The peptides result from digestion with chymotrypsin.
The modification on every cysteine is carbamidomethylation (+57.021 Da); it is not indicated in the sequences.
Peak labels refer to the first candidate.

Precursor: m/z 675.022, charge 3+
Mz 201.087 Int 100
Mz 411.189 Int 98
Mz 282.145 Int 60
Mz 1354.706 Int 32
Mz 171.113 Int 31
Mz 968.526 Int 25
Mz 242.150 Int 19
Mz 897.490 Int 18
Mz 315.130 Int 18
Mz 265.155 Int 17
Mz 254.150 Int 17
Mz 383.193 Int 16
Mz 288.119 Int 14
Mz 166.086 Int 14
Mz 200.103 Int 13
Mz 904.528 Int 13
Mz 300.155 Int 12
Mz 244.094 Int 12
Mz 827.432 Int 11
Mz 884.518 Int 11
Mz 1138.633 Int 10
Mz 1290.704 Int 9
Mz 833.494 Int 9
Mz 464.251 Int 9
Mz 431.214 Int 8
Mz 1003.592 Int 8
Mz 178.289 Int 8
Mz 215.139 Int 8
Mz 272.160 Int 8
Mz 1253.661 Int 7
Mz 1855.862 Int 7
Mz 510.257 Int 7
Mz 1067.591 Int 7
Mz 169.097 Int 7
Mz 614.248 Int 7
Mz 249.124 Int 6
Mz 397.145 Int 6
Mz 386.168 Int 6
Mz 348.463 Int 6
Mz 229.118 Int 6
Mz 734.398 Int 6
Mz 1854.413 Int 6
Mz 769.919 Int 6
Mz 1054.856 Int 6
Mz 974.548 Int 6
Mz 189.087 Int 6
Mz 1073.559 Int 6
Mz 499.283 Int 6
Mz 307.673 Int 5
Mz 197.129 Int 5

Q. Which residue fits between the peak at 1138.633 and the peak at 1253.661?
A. Gap 115.028: aspartate (D), residue mass 115.027.

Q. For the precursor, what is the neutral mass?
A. Taking the proton mass 1.00728 off the m/z and then multiplying by 3 gives 2022.044 Da.

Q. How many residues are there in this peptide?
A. Residue count: 20.

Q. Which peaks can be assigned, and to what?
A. 166.086: y1 +F | 897.490: y8 | 968.526: y9 +A | 1067.591: y10 +V | 1138.633: y11 +A | 1253.661: y12 +D | 1354.706: y13 +T | 734.398: y14²⁺ +I | 769.919: y15²⁺ +A | 827.432: y16²⁺ +D | 171.113: b2 +GL | 242.150: b3 +A | 249.124: y2-CH4SO | 833.494: y8-CH4SO | 904.528: y9-CH4SO | 1003.592: y10-CH4SO | 1290.704: y13-CH4SO | 254.150: int IGT-H2O | 272.160: int IGT | 288.119: int TDA | 300.155: int DAI | 315.130: int AQD | 386.168: int AQDA

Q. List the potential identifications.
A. GLAQDAITDAVAGKKIGTM[+15.9949]F (confident)

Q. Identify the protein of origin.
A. Probable delta-1-pyrroline-5-carboxylate synthase (alh-13, P54889), residues 326 to 345.

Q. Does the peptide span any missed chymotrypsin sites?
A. Missed cleavages: 1; C-terminal to L2.